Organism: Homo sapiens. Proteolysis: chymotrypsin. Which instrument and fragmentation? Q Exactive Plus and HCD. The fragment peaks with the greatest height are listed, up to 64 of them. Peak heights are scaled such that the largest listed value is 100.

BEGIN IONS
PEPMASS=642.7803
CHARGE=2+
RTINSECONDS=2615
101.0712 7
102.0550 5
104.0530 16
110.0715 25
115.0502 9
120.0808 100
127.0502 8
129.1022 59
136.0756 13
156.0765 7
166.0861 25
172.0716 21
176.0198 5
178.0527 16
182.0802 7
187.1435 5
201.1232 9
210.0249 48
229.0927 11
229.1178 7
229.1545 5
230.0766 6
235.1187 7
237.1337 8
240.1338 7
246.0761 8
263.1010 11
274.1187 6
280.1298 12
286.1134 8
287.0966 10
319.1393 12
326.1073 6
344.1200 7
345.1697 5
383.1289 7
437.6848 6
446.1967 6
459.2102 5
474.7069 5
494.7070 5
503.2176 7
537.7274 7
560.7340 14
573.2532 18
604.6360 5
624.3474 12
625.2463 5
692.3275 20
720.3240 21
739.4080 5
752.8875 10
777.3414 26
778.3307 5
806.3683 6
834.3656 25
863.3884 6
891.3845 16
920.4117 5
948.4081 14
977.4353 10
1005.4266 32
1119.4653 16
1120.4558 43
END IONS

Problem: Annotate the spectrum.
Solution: 104.0530 imm M, 115.0502 int. GG, 120.0808 imm F, 166.0861 y(1), 172.0716 int. GN, 229.0927 int. GGN, 263.1010 y(2)-NH3, 280.1298 y(2), 286.1134 int. GGGN, 319.1393 y(3)-H2O, 345.1697 b(3), 437.6848 b(10)-NH3++, 446.1967 b(10)++, 459.2102 b(5), 474.7069 b(11)++, 494.7070 b(12)-NH3++, 503.2176 b(12)++, 573.2532 b(6), 692.3275 a(7), 720.3240 b(7), 777.3414 b(8), 806.3683 a(9), 834.3656 b(9), 863.3884 a(10), 891.3845 b(10), 920.4117 a(11), 948.4081 b(11), 977.4353 a(12), 1005.4266 b(12), 1119.4653 b(13)

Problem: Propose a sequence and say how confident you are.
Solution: MGRGGNFGGGGGNF [99%]